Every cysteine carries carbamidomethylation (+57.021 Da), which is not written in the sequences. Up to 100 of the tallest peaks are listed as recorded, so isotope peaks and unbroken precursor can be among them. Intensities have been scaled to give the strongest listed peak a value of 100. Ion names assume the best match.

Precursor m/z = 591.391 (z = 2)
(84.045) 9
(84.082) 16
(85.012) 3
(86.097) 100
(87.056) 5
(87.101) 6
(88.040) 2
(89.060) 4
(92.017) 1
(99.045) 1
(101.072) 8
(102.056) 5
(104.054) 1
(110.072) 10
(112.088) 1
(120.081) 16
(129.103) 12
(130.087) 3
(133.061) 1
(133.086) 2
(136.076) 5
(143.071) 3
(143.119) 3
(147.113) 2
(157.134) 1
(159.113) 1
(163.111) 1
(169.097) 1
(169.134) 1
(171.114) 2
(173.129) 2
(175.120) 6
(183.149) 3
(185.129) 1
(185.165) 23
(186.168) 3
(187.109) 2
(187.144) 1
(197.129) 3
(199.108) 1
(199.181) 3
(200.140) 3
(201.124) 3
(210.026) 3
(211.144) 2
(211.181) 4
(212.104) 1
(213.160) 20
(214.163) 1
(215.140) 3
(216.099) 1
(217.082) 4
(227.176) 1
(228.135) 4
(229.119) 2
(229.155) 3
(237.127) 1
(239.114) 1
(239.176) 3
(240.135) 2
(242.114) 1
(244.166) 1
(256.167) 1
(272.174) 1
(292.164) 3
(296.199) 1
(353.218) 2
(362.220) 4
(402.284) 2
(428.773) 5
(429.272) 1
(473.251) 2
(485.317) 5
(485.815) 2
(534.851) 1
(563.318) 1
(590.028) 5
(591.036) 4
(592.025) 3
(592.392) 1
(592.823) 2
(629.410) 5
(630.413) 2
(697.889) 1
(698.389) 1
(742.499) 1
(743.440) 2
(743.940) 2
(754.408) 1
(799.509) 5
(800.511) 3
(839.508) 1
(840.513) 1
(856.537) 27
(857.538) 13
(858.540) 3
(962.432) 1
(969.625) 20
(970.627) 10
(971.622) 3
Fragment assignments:
  84.082 immonium K-17
  86.097 immonium L/I
  87.056 immonium N
  87.101 immonium L/I 13C
  112.088 immonium R-17
  143.119 int(IG-28)
  171.114 int(IG)
  175.120 y1
  185.165 a2
  186.168 a2 13C
  200.140 int(LN-28)
  213.160 b2
  214.163 b2 13C
  228.135 int(LN)
  402.284 y3
  428.773 y8^2+
  429.272 y8^2+ 13C
  485.317 y9^2+
  485.815 y9^2+ 13C
  534.851 y10^2+
  629.410 y5
  630.413 y5 13C
  742.499 y6
  799.509 y7
  800.511 y7 13C
  839.508 y8-17
  840.513 y8-17 13C
  856.537 y8
  857.538 y8 13C
  858.540 y8 13C2
  969.625 y9
  970.627 y9 13C
  971.622 y9 13C2
Possible identities:
1. LVIGGLNLVKR (near certain, 99%)
Mods: none | Matched intensity: 62% | Cleavages seen: 8 of 10 | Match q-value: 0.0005 | Measured neutral mass: 1180.767 Da

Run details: Cleaved with trypsin. Fragmentation: HCD; instrument: Q Exactive HF.